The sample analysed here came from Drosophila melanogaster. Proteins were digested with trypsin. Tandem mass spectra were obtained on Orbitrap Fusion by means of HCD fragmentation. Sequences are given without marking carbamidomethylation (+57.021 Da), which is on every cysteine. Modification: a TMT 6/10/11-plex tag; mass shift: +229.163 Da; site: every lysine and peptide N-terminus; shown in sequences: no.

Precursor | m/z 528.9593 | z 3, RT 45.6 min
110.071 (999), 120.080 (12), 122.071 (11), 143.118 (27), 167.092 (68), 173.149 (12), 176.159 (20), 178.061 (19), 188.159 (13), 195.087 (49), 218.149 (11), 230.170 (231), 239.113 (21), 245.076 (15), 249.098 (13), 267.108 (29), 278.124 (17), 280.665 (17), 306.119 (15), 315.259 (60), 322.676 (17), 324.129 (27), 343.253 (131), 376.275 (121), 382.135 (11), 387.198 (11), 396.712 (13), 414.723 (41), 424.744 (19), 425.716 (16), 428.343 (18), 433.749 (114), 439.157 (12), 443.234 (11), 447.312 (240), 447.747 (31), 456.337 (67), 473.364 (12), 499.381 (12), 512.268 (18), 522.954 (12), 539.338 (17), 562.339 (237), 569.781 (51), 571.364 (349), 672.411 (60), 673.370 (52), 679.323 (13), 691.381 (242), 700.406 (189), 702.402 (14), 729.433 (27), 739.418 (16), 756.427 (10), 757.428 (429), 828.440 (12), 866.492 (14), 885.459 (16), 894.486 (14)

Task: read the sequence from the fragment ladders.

Precursor: m/z 528.9593; charge: 3+; neutral mass: 1583.856 Da.

y ladder, starting at 19.018 for water plus a proton, read from the C-terminus:
y1 376.275: +357.257 = K(+229.16)
y2 447.312: +71.037 = A
y3 562.339: +115.027 = D
y4 691.381: +129.042 = E
y5 828.440: +137.059 = H
y6 885.459: +57.019 = G
From: last y ion; to: whole peptide (MH+); difference: 699.40 = an unassigned stretch

b ions: N-terminus first, starting mass one proton (1.007):
b1 343.253: +342.246 = L/I with the terminal +229.16
b2 456.337: +113.084 = L/I
b3 571.364: +115.027 = D
b4 700.406: +129.042 = E
b5 757.428: +57.022 = G
b6 894.486: +137.058 = H

The matched sequence, LIDEGHEDAK, has a theoretical mass of 1583.856 Da. The masses do not tell L from I, so that choice is not read from the ladders.

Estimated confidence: 0.99
What each peak is: 110.071 imm. H, 757.428 b5+, 571.364 b3+, 691.381 y4+, 447.312 y2+, 562.339 y3+, 230.170 tag ion, 700.406 b4+, 343.253 b1+, 376.275 y1+, 167.092 internal-GH-CO, 456.337 b2+, 672.411 a4+, 315.259 a1+, 673.370 y4-H2O+, 569.781 b8++, 195.087 internal-GH, 414.723 y5++, 447.747 b6++, 267.108 internal-HE, 324.129 internal-EGH, 729.433 a5+, 239.113 internal-HE-CO, 512.268 b7++, 428.343 a2+, 885.459 y6+, 739.418 b5-H2O+, 306.119 internal-EGH-H2O, 245.076 internal-DE, 866.492 a6+, 894.486 b6+, 249.098 internal-HE-H2O, 439.157 internal-DEGH, 522.954 precursor-H2O+++, 828.440 y5+, 382.135 internal-HED, 443.234 y6++